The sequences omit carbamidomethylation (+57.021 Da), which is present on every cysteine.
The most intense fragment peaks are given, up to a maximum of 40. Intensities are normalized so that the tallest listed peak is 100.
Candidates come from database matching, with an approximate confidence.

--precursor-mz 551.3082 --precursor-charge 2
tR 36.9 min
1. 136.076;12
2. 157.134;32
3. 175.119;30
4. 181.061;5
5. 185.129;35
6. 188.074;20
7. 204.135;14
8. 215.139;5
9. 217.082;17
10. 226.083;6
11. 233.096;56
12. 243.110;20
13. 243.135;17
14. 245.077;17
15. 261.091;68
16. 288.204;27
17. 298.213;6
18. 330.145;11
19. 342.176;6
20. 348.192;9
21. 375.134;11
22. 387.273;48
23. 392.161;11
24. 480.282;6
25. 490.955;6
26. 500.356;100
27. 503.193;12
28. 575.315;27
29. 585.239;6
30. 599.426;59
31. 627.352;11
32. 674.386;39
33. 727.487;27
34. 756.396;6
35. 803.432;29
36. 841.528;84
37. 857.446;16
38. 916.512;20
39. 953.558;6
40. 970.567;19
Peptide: MENQVLVIR
Certainty: near certain, 99%
Mods: none
Molecular formula: C47H84N14O14S
Calculated mass: 1100.6012 Da
Precursor mass error: +0.6 ppm
Backbone bonds with an ion: 8 of 8
Protein: Dual specificity mitogen-activated protein kinase kinase 5 (MAP2K5, Q13163)
Protein positions: 12-20
Taxon: Homo sapiens
Order not fixed by the main ion series: none
Peak labels: y1 = 175.119; y2 = 288.204; y3 = 387.273; y4 = 500.356; y5 = 599.426; y6 = 727.487; y7 = 841.528; y8 = 970.567; b2 = 261.091; b3 = 375.134; b4 = 503.193; b5-NH3 = 585.239; a2 = 233.096; int(NQ) = 243.110; int(NQV) = 342.176

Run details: Taxonomy: Homo sapiens. The spectra were recorded with HCD fragmentation.